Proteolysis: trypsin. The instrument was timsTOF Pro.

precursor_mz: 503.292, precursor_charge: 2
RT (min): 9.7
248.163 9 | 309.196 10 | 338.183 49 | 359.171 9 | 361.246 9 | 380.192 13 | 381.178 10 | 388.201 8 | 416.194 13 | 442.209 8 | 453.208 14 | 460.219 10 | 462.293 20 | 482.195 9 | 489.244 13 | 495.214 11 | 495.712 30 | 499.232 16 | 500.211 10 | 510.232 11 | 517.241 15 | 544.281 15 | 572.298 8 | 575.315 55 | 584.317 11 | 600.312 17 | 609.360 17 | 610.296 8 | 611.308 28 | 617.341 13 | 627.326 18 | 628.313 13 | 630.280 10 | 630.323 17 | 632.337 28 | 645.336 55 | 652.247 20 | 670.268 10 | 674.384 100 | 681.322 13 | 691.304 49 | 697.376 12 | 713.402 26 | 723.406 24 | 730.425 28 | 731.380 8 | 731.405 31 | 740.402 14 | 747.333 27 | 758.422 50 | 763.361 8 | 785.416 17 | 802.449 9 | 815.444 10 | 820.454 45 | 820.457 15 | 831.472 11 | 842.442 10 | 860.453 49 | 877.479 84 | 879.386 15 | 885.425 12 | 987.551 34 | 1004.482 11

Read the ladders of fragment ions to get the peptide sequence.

Precursor m/z 503.292, charge 2+, neutral mass 1004.569 Da.

Take water plus a proton (19.018) as the start and read the y series from the C-terminus:
y2 248.163: +229.145 = a gap that fits K + T (order open)
y3 361.246: +113.083 = L/I
y4 462.293: +101.047 = T
y5 609.360: +147.067 = F
y6 723.406: +114.046 = N
y7 820.457: +97.051 = P
y8 877.479: +57.022 = G
From the final y ion to the full peptide (MH+): 128.10 = K

In the b series, reading runs from the N-terminus and begins at a proton (1.007):
b(n) 645.336: +644.329 = a stretch that the mass alone does not identify
b(n) 758.422: +113.086 = L/I
MH+ minus water minus the last b ion: 229.14 = a gap that fits K + T (order open)

From these steps alone: KGPNFTL<229.145>. I and L are not distinguished.

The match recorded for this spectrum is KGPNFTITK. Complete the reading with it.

229.145: TK, 229.143 by calculation
Total: 1004.565 Da calculated, 1004.569 Da from the precursor.

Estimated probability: 0.99
Peak labels:
y8: 877.48
b6: 645.34
b7: 758.42
y8-NH3: 860.45
a7: 730.43
y6: 723.41
y4: 462.29
b6-H2O: 627.33
y5: 609.36
y7: 820.46
internal GPNF: 416.19
b4-NH3: 380.19
b6-NH3: 628.31
a6: 617.34
internal PNFT: 460.22
b8-NH3: 842.44
y2: 248.16
y3: 361.25
y7-H2O: 802.45
internal PNF: 359.17